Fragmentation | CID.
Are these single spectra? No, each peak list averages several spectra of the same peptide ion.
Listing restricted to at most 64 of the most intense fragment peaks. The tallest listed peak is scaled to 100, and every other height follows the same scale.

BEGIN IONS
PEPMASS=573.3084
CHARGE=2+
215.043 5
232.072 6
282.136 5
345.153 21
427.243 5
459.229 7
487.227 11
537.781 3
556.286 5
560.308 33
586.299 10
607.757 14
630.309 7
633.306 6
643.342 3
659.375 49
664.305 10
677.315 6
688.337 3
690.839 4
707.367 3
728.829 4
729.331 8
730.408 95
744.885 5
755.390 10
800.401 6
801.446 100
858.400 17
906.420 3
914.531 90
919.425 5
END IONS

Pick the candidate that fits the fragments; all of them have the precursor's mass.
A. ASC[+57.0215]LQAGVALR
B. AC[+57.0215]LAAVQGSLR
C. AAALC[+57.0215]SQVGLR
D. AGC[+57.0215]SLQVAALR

AC[+57.0215]LAAVQGSLR, choice B. Matching the b and y ions to the spectrum gives 2 for A, 11 for B, 4 for C and 2 for D.

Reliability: 0.99
Fragment ions: 232.072 b2, 345.153 b3, 459.229 a5, 487.227 b5, 537.781 y10++, 560.308 y5, 586.299 b6, 659.375 y6, 730.408 y7, 801.446 y8, 858.400 b9, 914.531 y9